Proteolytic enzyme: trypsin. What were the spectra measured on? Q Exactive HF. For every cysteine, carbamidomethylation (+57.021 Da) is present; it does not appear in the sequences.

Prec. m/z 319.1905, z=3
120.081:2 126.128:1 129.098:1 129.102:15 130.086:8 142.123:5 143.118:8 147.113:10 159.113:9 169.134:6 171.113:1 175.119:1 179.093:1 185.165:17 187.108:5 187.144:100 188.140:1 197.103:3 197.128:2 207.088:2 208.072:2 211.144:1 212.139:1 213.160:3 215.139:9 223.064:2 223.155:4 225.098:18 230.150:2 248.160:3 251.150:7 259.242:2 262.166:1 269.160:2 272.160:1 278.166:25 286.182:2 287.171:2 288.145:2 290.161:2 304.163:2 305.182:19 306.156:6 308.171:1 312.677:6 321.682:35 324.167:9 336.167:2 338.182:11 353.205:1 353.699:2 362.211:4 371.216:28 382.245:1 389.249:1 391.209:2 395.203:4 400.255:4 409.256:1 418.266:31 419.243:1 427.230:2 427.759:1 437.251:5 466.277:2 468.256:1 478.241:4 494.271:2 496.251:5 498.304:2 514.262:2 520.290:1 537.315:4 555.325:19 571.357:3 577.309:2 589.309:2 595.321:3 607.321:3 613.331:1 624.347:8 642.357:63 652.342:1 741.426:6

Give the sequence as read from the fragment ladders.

Neutral mass 954.550 Da (precursor m/z 319.1905, 3+).

y series, read from the C-terminus, beginning at water plus a proton (19.018):
y1 147.113: +128.095 = K
y2 248.160: +101.047 = T
y3 305.182: +57.022 = G
y4 418.266: +113.084 = L/I
y5 555.325: +137.059 = H
y6 642.357: +87.032 = S
y7 741.426: +99.069 = V
Intact peptide (MH+) less the final y ion: 214.13 = a gap that may be L/I + T (this step gives no order)

Sequence with mass gaps: [214.13 Da]VSHLGTK. Leu and Ile weigh the same, so both are written L.

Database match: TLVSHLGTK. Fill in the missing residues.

214.13: TL, 214.132 by calculation
The whole peptide comes to 954.550 Da, against 954.550 measured.

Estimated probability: 99%
Annotation: [(129.102, "y(1)-H2O"), (130.086, "y(1)-NH3"), (143.118, "int. LG-CO"), (147.113, "y(1)"), (159.113, "int. VS-CO"), (171.113, "int. LG"), (185.165, "int. LV-CO"), (187.108, "int. VS"), (187.144, "a(2)"), (197.103, "int. SH-CO"), (197.128, "b(2)-H2O"), (207.088, "int. SH-H2O"), (213.160, "int. LV"), (215.139, "b(2)"), (223.155, "int. HL-CO"), (225.098, "int. SH"), (230.150, "y(2)-H2O"), (248.160, "y(2)"), (251.150, "int. HL"), (269.160, "y(5)-H2O++"), (272.160, "int. LGT"), (278.166, "y(5)++"), (287.171, "y(3)-H2O"), (305.182, "y(3)"), (306.156, "int. VSH-H2O"), (308.171, "int. HLG"), (312.677, "y(6)-H2O++"), (321.682, "y(6)++"), (324.167, "int. VSH"), (338.182, "int. SHL"), (362.211, "y(7)-H2O++"), (371.216, "y(7)++"), (395.203, "int. SHLG"), (400.255, "y(4)-H2O"), (418.266, "y(4)"), (419.243, "y(8)-NH3++"), (427.759, "y(8)++"), (437.251, "int. LVSH"), (520.290, "b(5)-H2O"), (537.315, "y(5)-H2O"), (555.325, "y(5)"), (624.347, "y(6)-H2O"), (642.357, "y(6)"), (741.426, "y(7)")]